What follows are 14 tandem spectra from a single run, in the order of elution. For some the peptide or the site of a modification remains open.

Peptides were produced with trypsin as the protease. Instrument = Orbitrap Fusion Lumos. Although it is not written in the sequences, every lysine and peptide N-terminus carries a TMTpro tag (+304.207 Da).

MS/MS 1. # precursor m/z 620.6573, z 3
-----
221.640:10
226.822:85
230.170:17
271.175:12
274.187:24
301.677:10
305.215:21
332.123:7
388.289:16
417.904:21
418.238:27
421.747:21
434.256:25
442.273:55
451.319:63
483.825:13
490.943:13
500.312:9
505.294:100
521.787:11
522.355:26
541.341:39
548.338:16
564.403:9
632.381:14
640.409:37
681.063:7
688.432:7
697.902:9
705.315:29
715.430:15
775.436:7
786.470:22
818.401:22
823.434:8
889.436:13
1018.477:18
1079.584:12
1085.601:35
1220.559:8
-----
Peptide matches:
1. HVVW(ox)EALSNDDVR, 90%
Share of listed intensity explained: 35%
Bond coverage: 8 of 12
From protein: Molybdopterin oxidoreductase, iron-sulfur binding subunit (hmoA, Q6MML9)
Residues: 216-228
Peaks accounted for: y2 at 274.187, y6 at 705.315, y7 at 818.401, y8 at 889.436, y9 at 1018.477, y10 at 1220.559, b1 at 442.273, b1^2 at 221.640, b2 at 541.341, b2^2 at 271.175, b3 at 640.409, b4^2 at 421.747, b6^2 at 521.787, tag ion at 305.215

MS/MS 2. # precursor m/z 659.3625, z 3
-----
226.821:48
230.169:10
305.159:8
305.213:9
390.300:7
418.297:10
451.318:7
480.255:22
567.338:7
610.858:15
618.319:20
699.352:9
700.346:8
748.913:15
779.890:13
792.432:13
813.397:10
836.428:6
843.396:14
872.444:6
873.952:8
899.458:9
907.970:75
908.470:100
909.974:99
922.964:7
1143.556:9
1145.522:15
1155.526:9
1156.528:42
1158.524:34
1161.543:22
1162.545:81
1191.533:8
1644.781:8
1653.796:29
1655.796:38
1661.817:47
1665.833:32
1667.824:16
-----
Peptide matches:
1. IKD(-h2o)GESFESAFR, 30%
2. IKDGE(-h2o)SFESAFR, 10%
Peaks accounted for under the best match: y4 at 480.255, y7 at 843.396, y11^2 at 779.890, b1 at 418.297, b5^2 at 567.338, b6^2 at 610.858, b8^2 at 748.913, b9^2 at 792.432, a1 at 390.300, tag ion at 305.213

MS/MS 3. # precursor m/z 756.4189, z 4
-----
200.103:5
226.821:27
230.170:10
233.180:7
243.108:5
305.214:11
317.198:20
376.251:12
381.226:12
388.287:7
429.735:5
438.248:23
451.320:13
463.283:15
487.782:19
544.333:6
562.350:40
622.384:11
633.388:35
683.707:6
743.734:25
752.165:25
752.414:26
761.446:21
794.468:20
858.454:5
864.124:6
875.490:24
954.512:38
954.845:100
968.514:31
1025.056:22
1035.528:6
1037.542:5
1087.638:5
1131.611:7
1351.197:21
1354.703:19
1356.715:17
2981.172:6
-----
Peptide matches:
1. ASVAQNVILNETKDDATGNK + a sodium ion in place of a proton (+21.982 Da) (site open), 90%
From protein: Major outer membrane protein (Bd0427, Q6MQN4)
Residues: 286-305
Peaks accounted for: y1 at 451.320, y3 at 622.384, y5 at 794.468, y12^2 at 968.514, y13^2 at 1025.056, y13^3 at 683.707, y15^2 at 1131.611, b1 at 376.251, b2 at 463.283, b3 at 562.350, b4 at 633.388, b5 at 761.446, b6 at 875.490, b8 at 1087.638, prec-NH3^4 at 752.165, internal AQ at 200.103, internal QN at 243.108, tag ion at 305.214, prec-NH3^4 isotope at 752.414

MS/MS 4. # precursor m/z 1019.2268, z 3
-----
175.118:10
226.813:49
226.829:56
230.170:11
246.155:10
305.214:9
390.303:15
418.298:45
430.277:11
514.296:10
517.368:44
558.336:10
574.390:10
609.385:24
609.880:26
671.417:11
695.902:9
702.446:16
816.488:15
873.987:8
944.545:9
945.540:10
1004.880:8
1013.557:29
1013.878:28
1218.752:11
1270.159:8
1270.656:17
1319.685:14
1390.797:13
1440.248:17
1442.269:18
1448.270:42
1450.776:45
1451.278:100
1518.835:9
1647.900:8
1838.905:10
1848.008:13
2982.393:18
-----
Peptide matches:
1. LVGQNQTYTVQEGDKN(deam)LQAIAR, 98%
Share of listed intensity explained: 47%
Bond coverage: 16 of 21
Peaks accounted for: y1 at 175.118, y2 at 246.155, y4 at 430.277, y5 at 558.336, y6 at 671.417, y8 at 1218.752, y8^2 at 609.880, y10 at 1390.797, y10^2 at 695.902, y12 at 1647.900, y13^2 at 873.987, y14 at 1848.008, y20^2 at 1270.159, y21^2 at 1319.685, b1 at 418.298, b2 at 517.368, b3 at 574.390, b4 at 702.446, b5 at 816.488, b6 at 944.545, b11-H2O at 1518.835, a1 at 390.303, prec-NH3^3 at 1013.557, tag ion at 305.214, b6 isotope at 945.540, y20^2 isotope at 1270.656

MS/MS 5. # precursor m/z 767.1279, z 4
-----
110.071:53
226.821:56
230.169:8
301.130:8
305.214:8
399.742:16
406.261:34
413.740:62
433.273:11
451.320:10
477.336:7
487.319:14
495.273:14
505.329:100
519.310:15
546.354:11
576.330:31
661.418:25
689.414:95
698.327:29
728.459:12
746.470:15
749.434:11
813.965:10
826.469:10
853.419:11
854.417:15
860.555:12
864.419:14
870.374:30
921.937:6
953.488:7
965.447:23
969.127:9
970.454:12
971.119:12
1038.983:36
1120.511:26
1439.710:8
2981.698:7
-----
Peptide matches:
1. VDGLHYFSDNKD(-h2o)VDGDQTYMR, 45%
2. VDGLHYFSDNKDVD(-h2o)GDQTYMR, 40%
Peaks accounted for under the best match: y5 at 698.327, y7 at 870.374, y12^2 at 864.419, y13^2 at 921.937, y14^2 at 965.447, y15^2 at 1038.983, y16^2 at 1120.511, b2 at 519.310, b3 at 576.330, b4 at 689.414, b5 at 826.469, b5^2 at 413.740, b6^2 at 495.273, a4 at 661.418, internal HY at 301.130, Imm-H at 110.071, tag ion at 305.214

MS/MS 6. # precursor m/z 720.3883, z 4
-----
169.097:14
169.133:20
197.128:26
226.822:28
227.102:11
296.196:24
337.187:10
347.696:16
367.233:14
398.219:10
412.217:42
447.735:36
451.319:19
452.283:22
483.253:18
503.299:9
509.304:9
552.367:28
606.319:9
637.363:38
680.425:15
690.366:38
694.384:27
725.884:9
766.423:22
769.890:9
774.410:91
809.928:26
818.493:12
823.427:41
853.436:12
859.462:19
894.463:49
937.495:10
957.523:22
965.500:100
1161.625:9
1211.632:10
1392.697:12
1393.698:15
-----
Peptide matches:
1. FGQGEAAPVVAPAPAPAPEVQTK and a calcium ion in place of two protons (+37.947 Da), position not fixed by the fragments, 90%
Peaks accounted for: y1 at 451.319, y2 at 552.367, y3 at 680.425, y8 at 1211.632, y8^2 at 606.319, y10^2 at 690.366, y11^2 at 725.884, y12^2 at 774.410, y13^2 at 809.928, y14^2 at 859.462, y16^2 at 957.523, b1 at 452.283, b2 at 509.304, b3 at 637.363, b4 at 694.384, b5 at 823.427, b6 at 894.463, b7 at 965.500, b9 at 1161.625, internal AP at 169.097, internal PV-CO at 169.133, internal PV at 197.128, internal PVV at 296.196, internal APAP at 337.187, internal APVV at 367.233

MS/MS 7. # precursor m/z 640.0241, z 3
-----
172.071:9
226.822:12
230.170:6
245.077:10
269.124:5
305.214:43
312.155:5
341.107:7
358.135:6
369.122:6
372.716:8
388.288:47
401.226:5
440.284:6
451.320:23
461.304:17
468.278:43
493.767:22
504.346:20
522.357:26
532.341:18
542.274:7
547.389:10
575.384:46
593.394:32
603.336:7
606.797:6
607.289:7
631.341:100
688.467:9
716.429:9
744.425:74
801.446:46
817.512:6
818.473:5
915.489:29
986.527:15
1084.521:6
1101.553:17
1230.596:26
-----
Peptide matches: unassigned

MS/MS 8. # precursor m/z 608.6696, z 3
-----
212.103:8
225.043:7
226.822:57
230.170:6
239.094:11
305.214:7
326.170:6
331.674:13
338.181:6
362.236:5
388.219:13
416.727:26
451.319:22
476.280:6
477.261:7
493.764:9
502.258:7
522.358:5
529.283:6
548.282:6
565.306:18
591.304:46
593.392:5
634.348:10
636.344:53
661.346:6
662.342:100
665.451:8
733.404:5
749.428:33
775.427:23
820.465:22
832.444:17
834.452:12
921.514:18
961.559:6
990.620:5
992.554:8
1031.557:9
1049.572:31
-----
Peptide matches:
1. GN(deam)NALGATALAQVYR, 55%
2. GNN(deam)ALGATALAQVYR, 40%
Peaks accounted for under the best match: y2 at 338.181, y4 at 565.306, y5 at 636.344, y6 at 749.428, y7 at 820.465, y8 at 921.514, y9 at 992.554, y10 at 1049.572, b1 at 362.236, b2 at 477.261, b3 at 591.304, b4 at 662.342, b5 at 775.427, b6 at 832.444, y4-NH3 at 548.282, y10-H2O at 1031.557, a4 at 634.348, tag ion at 305.214

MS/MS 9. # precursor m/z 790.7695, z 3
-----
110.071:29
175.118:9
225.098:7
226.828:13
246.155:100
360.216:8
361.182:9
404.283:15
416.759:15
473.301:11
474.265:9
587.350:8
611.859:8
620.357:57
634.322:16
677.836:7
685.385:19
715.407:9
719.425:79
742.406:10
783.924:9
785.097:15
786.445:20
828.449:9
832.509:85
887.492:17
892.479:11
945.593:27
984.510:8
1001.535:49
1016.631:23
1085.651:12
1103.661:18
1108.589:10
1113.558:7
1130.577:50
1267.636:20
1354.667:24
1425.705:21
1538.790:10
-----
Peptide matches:
1. VTDVLLASHENTAQIIDAR, 99%
Share of listed intensity explained: 94%
Bond coverage: 17 of 18
Peaks accounted for: y1 at 175.118, y2 at 246.155, y3 at 361.182, y4 at 474.265, y5 at 587.350, y6 at 715.407, y7 at 786.445, y8 at 887.492, y9 at 1001.535, y10 at 1130.577, y11 at 1267.636, y11^2 at 634.322, y12 at 1354.667, y12^2 at 677.836, y13 at 1425.705, y14 at 1538.790, b1 at 404.283, b3 at 620.357, b4 at 719.425, b5 at 832.509, b6 at 945.593, b7 at 1016.631, b8 at 1103.661, b10^2 at 685.385, b11^2 at 742.406, b13^2 at 828.449, b14^2 at 892.479, y9-NH3 at 984.510, y10-NH3 at 1113.558, b8-H2O at 1085.651, b9-H2O^2 at 611.859, b12-H2O^2 at 783.924, prec-NH3^3 at 785.097, internal SH at 225.098, Imm-H at 110.071

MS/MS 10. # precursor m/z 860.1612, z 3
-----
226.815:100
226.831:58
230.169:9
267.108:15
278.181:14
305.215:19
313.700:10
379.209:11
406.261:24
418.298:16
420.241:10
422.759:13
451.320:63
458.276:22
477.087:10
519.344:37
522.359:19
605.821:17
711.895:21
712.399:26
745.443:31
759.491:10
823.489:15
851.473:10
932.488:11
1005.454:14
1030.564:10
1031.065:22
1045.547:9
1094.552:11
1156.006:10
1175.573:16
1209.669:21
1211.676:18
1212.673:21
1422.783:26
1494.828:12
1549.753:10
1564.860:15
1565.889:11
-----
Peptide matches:
1. TIPEVAVAAPPVNDSLQVK + a sodium ion in place of a proton (+21.982 Da) (site open), 40%
Peaks accounted for: y1 at 451.320, y10 at 1422.783, y10^2 at 711.895, y12 at 1564.860, y17^2 at 1030.564, b1 at 406.261, b2 at 519.344, b4 at 745.443, tag ion at 305.215, y10^2 isotope at 712.399, y17^2 isotope at 1031.065

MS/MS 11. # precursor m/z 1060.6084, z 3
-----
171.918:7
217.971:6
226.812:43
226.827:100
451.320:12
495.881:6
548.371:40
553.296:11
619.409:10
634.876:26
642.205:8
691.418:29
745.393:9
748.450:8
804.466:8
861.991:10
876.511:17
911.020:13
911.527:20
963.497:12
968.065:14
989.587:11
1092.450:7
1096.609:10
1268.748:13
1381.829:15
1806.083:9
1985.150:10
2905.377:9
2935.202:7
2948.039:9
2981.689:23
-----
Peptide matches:
1. TKD(-h2o)GIYLPEGGVIQEIGAEAPK, 20%
2. T(-h2o)KDGIYLPEGGVIQEIGAEAPK, 20%
Peaks accounted for under the best match: y1 at 451.320, y2 at 548.371, y3 at 619.409, y4 at 748.450, y6 at 876.511, y7 at 989.587, b6 at 1268.748, b6^2 at 634.876, b7 at 1381.829, b7^2 at 691.418, b9^2 at 804.466, b12^2 at 911.020, internal PEGGVI at 553.296, b12^2 isotope at 911.527

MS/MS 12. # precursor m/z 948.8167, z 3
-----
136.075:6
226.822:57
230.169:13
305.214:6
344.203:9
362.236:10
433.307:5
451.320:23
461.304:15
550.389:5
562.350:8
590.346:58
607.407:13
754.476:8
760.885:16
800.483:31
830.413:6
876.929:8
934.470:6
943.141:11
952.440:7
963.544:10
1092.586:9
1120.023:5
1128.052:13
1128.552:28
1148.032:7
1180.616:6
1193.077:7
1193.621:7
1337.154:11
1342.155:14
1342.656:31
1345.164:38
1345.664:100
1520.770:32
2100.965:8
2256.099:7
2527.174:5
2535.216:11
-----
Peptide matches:
1. GVEPIYETMPGWSESTFGVK plus a sodium ion in place of a proton (+21.982 Da), site not determined, 90%
Peaks accounted for: y1 at 451.320, y2 at 550.389, y3 at 607.407, y4 at 754.476, y8 at 1180.616, y11 at 1520.770, y11^2 at 760.885, y13^2 at 876.929, y17^2 at 1128.052, b1 at 362.236, b2 at 461.304, b3 at 590.346, b5 at 800.483, b6 at 963.544, b7 at 1092.586, a2 at 433.307, a3 at 562.350, prec-NH3^3 at 943.141, Imm-Y at 136.075, tag ion at 305.214, y17^2 isotope at 1128.552

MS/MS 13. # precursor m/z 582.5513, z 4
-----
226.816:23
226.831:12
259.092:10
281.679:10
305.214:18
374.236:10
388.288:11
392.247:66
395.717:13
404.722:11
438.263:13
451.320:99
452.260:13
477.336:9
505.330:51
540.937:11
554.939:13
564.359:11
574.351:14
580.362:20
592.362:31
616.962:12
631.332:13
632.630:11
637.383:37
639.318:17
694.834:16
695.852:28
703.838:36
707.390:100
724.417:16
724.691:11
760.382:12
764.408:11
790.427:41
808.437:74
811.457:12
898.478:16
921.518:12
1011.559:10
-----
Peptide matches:
1. SLSDTLEEVLSSSGEK with a potassium ion in place of a proton (+37.956 Da); the site is not settled, 90%
Peaks accounted for: y1 at 451.320, y2 at 580.362, y3 at 637.383, y4 at 724.417, y6 at 898.478, y7 at 1011.559, y9^2 at 639.318, y10^2 at 703.838, y11^2 at 760.382, b1 at 392.247, b2 at 505.330, b3 at 592.362, b4 at 707.390, b5 at 808.437, b6 at 921.518, y2-H2O^2 at 281.679, y10-H2O^2 at 694.834, b3-H2O at 574.351, b5-H2O at 790.427, a2 at 477.336, tag ion at 305.214

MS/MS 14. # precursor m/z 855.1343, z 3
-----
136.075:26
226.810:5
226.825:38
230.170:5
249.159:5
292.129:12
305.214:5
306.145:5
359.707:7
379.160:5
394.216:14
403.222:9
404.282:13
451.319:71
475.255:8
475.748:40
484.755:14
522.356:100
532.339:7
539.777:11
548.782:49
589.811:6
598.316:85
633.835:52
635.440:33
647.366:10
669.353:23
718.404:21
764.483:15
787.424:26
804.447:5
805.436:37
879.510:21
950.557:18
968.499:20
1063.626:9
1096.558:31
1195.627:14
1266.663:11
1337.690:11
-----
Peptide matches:
1. VQN(deam)ASYQVAAYLADEIAK, 95%
Share of listed intensity explained: 56%
Bond coverage: 16 of 17
Peaks accounted for: y1 at 451.319, y2 at 522.356, y3 at 635.440, y4 at 764.483, y5 at 879.510, y7 at 1063.626, b1 at 404.282, b2 at 532.339, b3 at 647.366, b4 at 718.404, b5 at 805.436, b6 at 968.499, b7 at 1096.558, b8 at 1195.627, b9 at 1266.663, b10 at 1337.690, b5-H2O at 787.424, internal YQ at 292.129, internal AAY at 306.145, internal SYQ at 379.160, Imm-Y at 136.075, tag ion at 305.214